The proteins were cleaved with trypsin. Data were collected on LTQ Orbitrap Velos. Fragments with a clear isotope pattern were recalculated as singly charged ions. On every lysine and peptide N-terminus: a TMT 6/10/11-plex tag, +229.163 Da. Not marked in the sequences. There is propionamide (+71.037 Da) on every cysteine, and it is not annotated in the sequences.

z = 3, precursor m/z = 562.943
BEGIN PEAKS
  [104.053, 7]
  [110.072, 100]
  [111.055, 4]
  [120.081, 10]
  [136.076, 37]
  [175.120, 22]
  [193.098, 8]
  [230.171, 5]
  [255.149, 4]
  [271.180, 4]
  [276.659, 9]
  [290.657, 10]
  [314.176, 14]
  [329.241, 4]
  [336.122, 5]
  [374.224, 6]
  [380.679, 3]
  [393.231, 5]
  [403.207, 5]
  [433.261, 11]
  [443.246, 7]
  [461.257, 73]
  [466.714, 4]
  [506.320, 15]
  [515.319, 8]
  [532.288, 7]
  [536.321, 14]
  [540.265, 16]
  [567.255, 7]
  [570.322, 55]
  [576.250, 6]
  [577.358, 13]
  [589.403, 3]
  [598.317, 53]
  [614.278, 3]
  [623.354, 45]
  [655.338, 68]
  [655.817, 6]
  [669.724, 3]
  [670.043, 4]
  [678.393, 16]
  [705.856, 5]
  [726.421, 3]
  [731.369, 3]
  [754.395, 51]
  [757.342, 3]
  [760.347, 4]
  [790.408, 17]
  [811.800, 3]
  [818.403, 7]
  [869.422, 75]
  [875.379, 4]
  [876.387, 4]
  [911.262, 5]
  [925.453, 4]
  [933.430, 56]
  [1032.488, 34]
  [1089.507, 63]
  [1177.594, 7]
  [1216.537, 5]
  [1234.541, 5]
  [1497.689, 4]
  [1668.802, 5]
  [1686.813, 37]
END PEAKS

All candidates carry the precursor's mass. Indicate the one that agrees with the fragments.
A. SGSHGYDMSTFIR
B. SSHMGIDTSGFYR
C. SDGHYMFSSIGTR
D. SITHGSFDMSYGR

SGSHGYDMSTFIR, candidate A.

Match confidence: 0.99
Explained peaks: 104.053 = Imm-M, 110.072 = Imm-H, 120.081 = Imm-F, 136.076 = Imm-Y, 175.120 = y1, 230.171 = whole tag, 271.180 = y2-NH3, 290.657 = b4-H2O++, 336.122 = int(GYD), 374.224 = b2, 433.261 = a3, 443.246 = b3-H2O, 461.257 = b3, 536.321 = y4, 567.255 = b9-H2O++, 570.322 = a4, 576.250 = b9++, 598.317 = b4, 623.354 = y5, 655.338 = b5, 754.395 = y6, 790.408 = a6, 818.403 = b6, 869.422 = y7, 933.430 = b7, 1032.488 = y8, 1089.507 = y9, 1234.541 = b10-H2O, 1686.813 = prec